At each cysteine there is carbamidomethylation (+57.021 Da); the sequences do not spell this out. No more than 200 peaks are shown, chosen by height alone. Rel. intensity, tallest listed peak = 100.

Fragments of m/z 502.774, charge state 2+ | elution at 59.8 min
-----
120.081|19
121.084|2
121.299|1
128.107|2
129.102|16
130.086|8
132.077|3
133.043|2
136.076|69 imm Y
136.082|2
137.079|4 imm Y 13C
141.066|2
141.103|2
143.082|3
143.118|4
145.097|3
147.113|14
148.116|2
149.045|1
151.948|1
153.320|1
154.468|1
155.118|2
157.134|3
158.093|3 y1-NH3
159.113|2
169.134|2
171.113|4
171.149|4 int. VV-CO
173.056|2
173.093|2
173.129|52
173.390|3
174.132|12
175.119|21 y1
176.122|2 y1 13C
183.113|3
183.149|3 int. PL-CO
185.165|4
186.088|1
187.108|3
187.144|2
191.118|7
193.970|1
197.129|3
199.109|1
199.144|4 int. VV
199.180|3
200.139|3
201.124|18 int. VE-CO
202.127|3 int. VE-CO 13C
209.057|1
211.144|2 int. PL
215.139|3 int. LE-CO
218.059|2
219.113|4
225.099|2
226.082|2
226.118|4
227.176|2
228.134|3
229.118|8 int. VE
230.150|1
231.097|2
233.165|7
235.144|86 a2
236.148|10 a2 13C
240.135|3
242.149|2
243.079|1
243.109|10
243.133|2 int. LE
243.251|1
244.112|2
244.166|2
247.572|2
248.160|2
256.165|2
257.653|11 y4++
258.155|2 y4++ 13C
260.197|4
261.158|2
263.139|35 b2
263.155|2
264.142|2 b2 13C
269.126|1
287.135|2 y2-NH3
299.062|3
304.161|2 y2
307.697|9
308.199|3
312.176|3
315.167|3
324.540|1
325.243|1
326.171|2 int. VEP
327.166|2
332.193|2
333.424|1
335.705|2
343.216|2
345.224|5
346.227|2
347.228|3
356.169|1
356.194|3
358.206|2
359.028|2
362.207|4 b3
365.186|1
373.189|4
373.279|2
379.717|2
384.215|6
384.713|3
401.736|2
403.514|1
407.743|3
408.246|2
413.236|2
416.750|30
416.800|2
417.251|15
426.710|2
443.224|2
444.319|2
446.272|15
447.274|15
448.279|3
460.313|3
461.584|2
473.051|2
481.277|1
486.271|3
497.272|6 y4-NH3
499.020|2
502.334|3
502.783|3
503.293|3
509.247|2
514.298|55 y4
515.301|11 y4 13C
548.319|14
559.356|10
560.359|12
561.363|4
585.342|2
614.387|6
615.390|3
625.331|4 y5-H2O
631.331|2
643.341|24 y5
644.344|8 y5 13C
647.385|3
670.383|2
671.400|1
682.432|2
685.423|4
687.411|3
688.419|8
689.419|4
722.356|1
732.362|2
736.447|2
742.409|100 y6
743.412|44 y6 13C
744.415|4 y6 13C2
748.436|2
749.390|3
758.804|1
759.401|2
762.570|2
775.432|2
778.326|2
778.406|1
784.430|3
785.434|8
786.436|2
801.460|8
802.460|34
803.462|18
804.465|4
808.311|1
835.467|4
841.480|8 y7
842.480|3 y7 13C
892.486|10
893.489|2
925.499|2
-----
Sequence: YVVEPLER
Certainty: 0.99
Alternatives: none found
PTMs: none
Chemical formula: C46H73N11O14
Theoretical neutral mass: 1003.5338 Da
Share of listed intensity explained: 47%
Cleavages seen: 6 of 7
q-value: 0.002
Precursor neutral mass: 1003.533 Da

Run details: The sample: organism: human gut microbiota; material: fecal microbes (stool). Enzyme: trypsin. Acquisition details: instrument Orbitrap Fusion, fragmentation HCD.